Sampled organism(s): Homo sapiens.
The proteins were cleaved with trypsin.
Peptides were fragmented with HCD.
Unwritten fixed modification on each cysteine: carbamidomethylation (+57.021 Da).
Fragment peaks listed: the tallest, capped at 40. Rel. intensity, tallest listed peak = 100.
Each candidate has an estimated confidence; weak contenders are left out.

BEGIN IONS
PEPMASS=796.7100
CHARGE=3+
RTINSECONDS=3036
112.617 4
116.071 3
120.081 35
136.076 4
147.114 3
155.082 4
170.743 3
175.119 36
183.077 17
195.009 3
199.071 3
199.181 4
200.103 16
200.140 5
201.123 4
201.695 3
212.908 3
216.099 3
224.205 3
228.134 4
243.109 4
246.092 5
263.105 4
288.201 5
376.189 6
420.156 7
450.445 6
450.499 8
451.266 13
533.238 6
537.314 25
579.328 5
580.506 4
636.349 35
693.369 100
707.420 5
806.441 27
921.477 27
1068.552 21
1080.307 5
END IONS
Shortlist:
1. AQSSQDAVSSMN[+0.9840]LFDLGGQYLR | 0.55
2. AQSSQ[+0.9840]DAVSSMNLFDLGGQYLR | 0.30
Protein match: Poly(U)-binding-splicing factor PUF60 (PUF60, Q9UHX1) | Residues: 277-298 | Organism: Homo sapiens | Observed mass: 2387.108 Da
Labelled peaks (best match):
| m/z | ion |
|---|---|
| 175.119 | y(1) |
| 288.201 | y(2) |
| 451.266 | y(3) |
| 579.328 | y(4) |
| 636.349 | y(5) |
| 693.369 | y(6) |
| 806.441 | y(7) |
| 921.477 | y(8) |
| 1068.552 | y(9) |
| 200.103 | b(2) |
| 183.077 | b(2)-NH3 |
| 216.099 | int(QS) |
| 228.134 | int(LGG) |
| 243.109 | int(GGQ) |
| 263.105 | int(FD) |
| 376.189 | int(N[+0.9840]LF) |
| 120.081 | imm(F) |
| 136.076 | imm(Y) |